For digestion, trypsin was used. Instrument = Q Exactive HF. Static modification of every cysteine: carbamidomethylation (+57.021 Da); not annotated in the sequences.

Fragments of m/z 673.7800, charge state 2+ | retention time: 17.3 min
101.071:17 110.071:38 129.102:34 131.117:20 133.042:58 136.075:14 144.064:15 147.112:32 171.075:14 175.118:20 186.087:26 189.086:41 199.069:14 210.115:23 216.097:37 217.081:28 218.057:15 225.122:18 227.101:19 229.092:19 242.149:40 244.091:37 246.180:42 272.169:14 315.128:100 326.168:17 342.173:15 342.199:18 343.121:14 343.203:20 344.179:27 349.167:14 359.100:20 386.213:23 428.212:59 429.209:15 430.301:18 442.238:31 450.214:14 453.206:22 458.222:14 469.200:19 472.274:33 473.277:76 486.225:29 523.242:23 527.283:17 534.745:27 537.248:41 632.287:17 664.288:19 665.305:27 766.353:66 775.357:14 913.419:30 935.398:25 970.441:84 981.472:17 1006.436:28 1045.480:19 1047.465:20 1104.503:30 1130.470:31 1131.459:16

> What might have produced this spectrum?
DTCGFTQSTSDK [high, 99%]

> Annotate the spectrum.
y1 +K	147.112
y3 +SD	349.167
y4 +T	450.214
y5 +S	537.248
y6 +Q	665.305
y7 +T	766.353
y8 +F	913.419
y9 +G	970.441
y10 +C	1130.470
b2 +DT	217.081
y1-H2O	129.102
b2-H2O	199.069
b3-H2O	359.100
a2	189.086
immonium Q	101.071
immonium C(cam)	133.042

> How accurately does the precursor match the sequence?
theoretical_mz=673.7801; error=-0.1 ppm.

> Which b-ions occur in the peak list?
b2.

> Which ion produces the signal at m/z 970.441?
It is y9 at m/z 970.441: the last 9 residues (GFTQSTSDK), charge 1+.

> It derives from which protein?
MAM and LDL-receptor class A domain-containing protein 2-like (LOC116289314, A0A6P8HHH5, Actinia tenebrosa), residues 265 to 276.